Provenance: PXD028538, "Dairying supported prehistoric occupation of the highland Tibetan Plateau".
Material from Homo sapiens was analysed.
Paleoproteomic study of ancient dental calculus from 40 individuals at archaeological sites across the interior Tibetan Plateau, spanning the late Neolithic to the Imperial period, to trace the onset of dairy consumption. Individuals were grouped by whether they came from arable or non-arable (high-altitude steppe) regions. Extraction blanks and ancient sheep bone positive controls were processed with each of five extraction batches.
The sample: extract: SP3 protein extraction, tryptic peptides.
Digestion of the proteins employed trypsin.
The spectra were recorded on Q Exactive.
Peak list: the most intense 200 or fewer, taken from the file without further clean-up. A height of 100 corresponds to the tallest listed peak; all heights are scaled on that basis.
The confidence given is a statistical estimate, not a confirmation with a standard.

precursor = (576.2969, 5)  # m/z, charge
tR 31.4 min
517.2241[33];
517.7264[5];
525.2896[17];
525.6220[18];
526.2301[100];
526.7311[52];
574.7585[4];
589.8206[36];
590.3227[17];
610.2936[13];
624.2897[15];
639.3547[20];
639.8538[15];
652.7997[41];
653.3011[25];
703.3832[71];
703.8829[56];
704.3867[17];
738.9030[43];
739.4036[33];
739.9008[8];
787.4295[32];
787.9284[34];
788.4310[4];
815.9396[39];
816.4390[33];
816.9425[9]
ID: HGN(+0.98)RGETGPSGPVGPAGAVGPRGPSGPQGIR [low, 50%]; alternatively another sequence or form [low, 50%]
Assigned peaks: b11(2+) (526.2301), y15(2+) (703.3832), y15(2+)+i (703.8829), b11(2+)+i (526.7311), y16(2+) (738.9030), b14(2+) (652.7997), y18(2+) (815.9396), y12(2+) (589.8206), y17(2+)+i (787.9284), b11-18(2+) (517.2241), y16(2+)+i (739.4036), y18(2+)+i (816.4390), y17(2+) (787.4295), b14(2+)+i (653.3011), y13(2+) (639.3547), y17(3+)+i (525.6220), y12(2+)+i (590.3227), y17(3+) (525.2896), y15(2+)+2i (704.3867), b13(2+) (624.2897), y13(2+)+i (639.8538), y18(2+)+2i (816.9425), y16(2+)+2i (739.9008), b11-18(2+)+i (517.7264), y17(2+)+2i (788.4310)